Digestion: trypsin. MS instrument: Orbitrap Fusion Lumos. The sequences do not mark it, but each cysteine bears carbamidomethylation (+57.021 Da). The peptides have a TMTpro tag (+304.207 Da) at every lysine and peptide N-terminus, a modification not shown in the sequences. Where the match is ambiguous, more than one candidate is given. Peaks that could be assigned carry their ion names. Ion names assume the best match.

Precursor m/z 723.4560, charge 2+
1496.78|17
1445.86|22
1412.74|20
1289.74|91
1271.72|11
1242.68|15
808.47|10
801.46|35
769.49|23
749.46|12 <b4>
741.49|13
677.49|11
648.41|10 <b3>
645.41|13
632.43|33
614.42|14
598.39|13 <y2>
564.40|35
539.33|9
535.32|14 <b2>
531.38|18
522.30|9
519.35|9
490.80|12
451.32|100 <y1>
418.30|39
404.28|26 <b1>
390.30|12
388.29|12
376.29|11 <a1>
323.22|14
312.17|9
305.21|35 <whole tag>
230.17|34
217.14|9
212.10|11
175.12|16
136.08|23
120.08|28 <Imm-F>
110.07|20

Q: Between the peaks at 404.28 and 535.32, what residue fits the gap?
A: Observed 131.04, residue mass 131.04, matched to methionine (M).

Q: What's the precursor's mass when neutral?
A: Neutral mass = 2 × (m/z − 1.00728) = 1444.897 Da.

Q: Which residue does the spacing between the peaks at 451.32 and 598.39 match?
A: The distance between the peaks is 147.07, which fits the residue mass of phenylalanine (F), 147.07.

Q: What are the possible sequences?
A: VMLTVFK - 99%

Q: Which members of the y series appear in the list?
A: y1 and y2.

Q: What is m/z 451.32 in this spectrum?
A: What appears at m/z 451.32 is y1, namely the last residue (K), charge 1+.